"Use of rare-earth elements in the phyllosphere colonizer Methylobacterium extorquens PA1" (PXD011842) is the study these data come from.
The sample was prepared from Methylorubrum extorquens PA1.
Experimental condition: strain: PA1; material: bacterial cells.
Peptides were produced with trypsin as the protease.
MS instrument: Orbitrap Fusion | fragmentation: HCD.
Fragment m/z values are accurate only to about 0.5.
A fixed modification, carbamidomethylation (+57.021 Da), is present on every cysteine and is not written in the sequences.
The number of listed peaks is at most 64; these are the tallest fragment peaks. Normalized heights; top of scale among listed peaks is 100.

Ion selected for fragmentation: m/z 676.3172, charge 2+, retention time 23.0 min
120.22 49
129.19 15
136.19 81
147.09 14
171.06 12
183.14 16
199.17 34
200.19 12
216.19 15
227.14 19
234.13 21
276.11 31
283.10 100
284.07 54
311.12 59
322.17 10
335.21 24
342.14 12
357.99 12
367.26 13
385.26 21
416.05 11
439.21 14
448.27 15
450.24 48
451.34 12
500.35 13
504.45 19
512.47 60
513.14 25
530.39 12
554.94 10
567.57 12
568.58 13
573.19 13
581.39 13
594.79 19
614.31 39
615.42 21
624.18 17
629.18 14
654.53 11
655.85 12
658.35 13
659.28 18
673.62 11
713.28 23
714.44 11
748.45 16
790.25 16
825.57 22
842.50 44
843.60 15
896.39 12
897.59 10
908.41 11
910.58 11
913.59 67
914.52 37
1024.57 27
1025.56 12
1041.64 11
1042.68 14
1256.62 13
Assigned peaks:
m/z 147.09: y1
m/z 385.26: y3
m/z 500.35: y4
m/z 614.31: y5
m/z 713.28: y6
m/z 842.50: y7
m/z 913.59: y8
m/z 1041.64: y9
m/z 311.12: b2
m/z 439.21: b3
m/z 129.19: y1-H2O
m/z 367.26: y3-H2O
m/z 896.39: y8-NH3
m/z 1024.57: y9-NH3
m/z 512.47: y9-H2O^2
m/z 283.10: a2
m/z 120.22: Imm-F
m/z 714.44: y6+i
m/z 843.60: y7+i
m/z 914.52: y8+i
m/z 1025.56: y9-NH3+i
Possible sequences:
1. YFQAEVNDTHK - 99%
Elemental formula: C60H86N16O20
Error: -0.4 ppm
Intensity explained: 45%
Bonds covered: 8 of 10
Species: Methylorubrum extorquens